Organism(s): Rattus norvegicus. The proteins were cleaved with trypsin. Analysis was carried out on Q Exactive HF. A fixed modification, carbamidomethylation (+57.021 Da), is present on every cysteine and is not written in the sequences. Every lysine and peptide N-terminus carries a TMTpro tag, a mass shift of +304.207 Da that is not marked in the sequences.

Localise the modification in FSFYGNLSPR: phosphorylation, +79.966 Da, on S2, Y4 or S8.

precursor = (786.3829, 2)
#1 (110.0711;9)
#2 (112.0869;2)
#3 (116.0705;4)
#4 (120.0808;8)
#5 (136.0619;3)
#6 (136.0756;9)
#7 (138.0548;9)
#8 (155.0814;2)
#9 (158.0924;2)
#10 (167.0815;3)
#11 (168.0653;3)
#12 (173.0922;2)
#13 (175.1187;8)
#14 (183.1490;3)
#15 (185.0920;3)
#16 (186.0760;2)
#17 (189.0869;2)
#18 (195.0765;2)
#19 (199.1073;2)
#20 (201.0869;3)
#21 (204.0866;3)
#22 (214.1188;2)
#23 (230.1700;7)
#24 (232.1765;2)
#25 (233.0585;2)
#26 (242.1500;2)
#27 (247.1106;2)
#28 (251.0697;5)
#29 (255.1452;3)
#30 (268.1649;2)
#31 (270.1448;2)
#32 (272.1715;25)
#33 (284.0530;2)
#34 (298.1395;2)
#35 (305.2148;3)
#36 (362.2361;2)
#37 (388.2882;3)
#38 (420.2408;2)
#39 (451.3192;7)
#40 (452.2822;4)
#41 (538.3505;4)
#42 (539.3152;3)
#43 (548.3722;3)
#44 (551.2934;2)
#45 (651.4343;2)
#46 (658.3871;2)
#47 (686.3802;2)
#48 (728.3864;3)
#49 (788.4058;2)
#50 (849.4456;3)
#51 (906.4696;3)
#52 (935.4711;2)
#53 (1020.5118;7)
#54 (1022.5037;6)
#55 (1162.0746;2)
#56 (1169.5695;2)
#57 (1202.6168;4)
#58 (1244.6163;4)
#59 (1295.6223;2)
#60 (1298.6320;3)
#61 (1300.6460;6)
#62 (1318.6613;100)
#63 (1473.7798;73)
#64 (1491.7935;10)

It sits on S8: FSFYGNLS[+79.9663]PR. ion(s): b(4)+ at 849.4456, b(5)+ at 906.4696 and b(6)+ at 1020.5118 | fits: S8 | does not fit: Y4. The assignment to S8 agrees with b(2)+ at 539.3152, b(4)+ at 849.4456 and b(6)+ at 1020.5118, while the assignment to S2 does not.

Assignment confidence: 0.99
Peak labels: 112.0869 is Imm-R-NH3 | 120.0808 is Imm-F | 136.0756 is Imm-Y | 158.0924 is y(1)-NH3+ | 175.1187 is y(1)+ | 255.1452 is y(2)-NH3+ | 272.1715 is y(2)+ | 305.2148 is whole tag | 452.2822 is b(1)+ | 539.3152 is b(2)+ | 658.3871 is a(3)+ | 686.3802 is b(3)+ | 788.4058 is y(7)-H3PO4+ | 849.4456 is b(4)+ | 906.4696 is b(5)+ | 935.4711 is y(8)-H3PO4+ | 1020.5118 is b(6)+ | 1022.5037 is y(9)-H3PO4+ | 1202.6168 is b(8)-H3PO4+